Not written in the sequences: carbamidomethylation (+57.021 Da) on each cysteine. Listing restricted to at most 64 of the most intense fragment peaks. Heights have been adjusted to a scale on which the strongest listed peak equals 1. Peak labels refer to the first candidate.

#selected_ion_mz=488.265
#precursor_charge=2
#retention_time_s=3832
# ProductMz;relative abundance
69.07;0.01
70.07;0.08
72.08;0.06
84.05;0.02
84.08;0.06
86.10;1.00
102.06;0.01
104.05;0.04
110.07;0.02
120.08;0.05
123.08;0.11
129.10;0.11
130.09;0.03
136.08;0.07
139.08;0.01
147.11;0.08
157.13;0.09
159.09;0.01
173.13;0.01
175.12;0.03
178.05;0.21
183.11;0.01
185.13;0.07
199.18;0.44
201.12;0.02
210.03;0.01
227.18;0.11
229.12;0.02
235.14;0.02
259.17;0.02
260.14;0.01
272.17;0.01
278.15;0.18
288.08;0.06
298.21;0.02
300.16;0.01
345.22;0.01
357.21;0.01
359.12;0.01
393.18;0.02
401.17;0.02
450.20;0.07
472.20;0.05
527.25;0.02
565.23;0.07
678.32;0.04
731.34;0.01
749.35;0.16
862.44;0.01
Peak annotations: {"147.11": "y_1 +K", "278.15": "y_2 +M", "393.18": "y_3 +D", "450.20": "y_4 +G", "565.23": "y_5 +D", "678.32": "y_6 +L", "749.35": "y_7 +A", "862.44": "y_8 +L", "227.18": "b_2 +LL", "298.21": "b_3 +A", "129.10": "y_1-18", "130.09": "y_1-17", "260.14": "y_2-18", "731.34": "y_7-18", "199.18": "a_2", "157.13": "int. LA-28", "185.13": "int. LA", "201.12": "int. LD-28", "229.12": "int. LD", "288.08": "int. DGD", "300.16": "int. ALD", "401.17": "int. LDGD", "84.08": "imm K-17", "86.10": "imm L/I", "104.05": "imm M"}
Hits:
* LLALDGDMK - 99%
PTMs: none | Formula: C42H74N10O14S | Theoretical neutral mass: 974.5107 Da | Matched intensity: 75% | Backbone bonds with an ion: 8 of 8

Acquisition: Sample conditions: organism: Montipora capitata; material: coral tissue and skeletal matrix. Cleavage enzyme: trypsin. Spectra from Q Exactive, fragmentation method HCD.